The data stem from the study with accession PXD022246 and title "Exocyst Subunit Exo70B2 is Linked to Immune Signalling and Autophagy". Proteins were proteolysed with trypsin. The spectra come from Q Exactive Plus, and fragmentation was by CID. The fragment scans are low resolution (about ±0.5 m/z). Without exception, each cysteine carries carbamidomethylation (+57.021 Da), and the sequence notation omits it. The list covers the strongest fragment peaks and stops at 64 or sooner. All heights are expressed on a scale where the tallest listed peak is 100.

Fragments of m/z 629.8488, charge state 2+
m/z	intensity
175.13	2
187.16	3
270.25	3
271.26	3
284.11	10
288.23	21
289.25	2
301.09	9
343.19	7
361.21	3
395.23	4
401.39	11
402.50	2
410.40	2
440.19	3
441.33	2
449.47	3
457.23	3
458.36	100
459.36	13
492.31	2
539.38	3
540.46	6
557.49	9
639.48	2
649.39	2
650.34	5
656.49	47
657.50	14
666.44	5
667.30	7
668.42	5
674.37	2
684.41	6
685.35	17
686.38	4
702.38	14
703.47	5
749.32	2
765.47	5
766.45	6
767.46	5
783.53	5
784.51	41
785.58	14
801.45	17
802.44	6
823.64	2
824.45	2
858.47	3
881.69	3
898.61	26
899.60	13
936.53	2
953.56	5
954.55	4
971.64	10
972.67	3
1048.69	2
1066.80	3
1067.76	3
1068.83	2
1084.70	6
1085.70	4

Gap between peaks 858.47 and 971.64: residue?
The gap comes to 113.17. The residue that fits is leucine or isoleucine (L/I), residue mass 113.08.

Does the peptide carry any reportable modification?
No, none to report.

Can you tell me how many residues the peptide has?
It contains 11 residues.

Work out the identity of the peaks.
| m/z | ion |
|---|---|
| 270.25 | y2-H2O+ |
| 271.26 | y2-NH3+ |
| 288.23 | y2+ |
| 343.19 | b3-H2O+ |
| 361.21 | b3+ |
| 401.39 | y3+ |
| 402.50 | y3+ 13C |
| 457.23 | b4-H2O+ |
| 458.36 | y4+ |
| 459.36 | y4+ 13C |
| 539.38 | y5-H2O+ |
| 540.46 | y5-NH3+ |
| 557.49 | y5+ |
| 639.48 | y6-NH3+ |
| 656.49 | y6+ |
| 657.50 | y6+ 13C |
| 674.37 | a6+ |
| 684.41 | b6-H2O+ |
| 685.35 | b6-NH3+ |
| 686.38 | b6-NH3+ 13C |
| 702.38 | b6+ |
| 703.47 | b6+ 13C |
| 783.53 | b7-H2O+ |
| 784.51 | y7+ |
| 785.58 | y7+ 13C |
| 801.45 | b7+ |
| 802.44 | b7+ 13C |
| 858.47 | b8+ |
| 898.61 | y8+ |
| 899.60 | y8+ 13C |
| 953.56 | b9-H2O+ |
| 971.64 | b9+ |
| 972.67 | b9+ 13C |

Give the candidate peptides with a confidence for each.
#1 SSWNQVVGLLR - 0.99

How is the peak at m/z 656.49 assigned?
The signal at m/z 656.49 corresponds to y6+, namely the last 6 residues (VVGLLR), charge 1+.

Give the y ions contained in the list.
y2, y3, y4, y5, y6, y7 and y8.